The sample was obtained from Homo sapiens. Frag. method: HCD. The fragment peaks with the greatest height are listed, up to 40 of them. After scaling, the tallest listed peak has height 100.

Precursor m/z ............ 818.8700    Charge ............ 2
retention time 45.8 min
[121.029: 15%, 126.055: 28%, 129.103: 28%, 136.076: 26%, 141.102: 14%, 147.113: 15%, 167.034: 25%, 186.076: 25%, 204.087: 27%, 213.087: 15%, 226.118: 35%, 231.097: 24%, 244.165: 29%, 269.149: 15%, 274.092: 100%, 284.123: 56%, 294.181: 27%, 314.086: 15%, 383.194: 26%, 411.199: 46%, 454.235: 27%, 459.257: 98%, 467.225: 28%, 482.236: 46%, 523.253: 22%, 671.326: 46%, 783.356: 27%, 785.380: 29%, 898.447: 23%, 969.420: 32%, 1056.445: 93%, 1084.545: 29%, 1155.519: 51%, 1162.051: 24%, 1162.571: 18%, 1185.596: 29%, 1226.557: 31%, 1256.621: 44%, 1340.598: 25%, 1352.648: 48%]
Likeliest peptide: APQNAVSSEETNDFK (prob. 0.90)
Precursor mass error: -7.4 ppm | Matched intensity: 34% | Protein: Osteopontin (SPP1, P10451) | Residues the ladder does not order: P2-Q3, S8-T11, N12-D13
Labelled peaks:
ion	m/z
y1-H2O	129.103
a2	141.102
y1	147.113
y2	294.181
b4	411.199
b5	482.236
y4	523.253
y14++	783.356
y8	969.420
y9	1056.445
y10	1155.519
y11	1226.557
y12	1340.598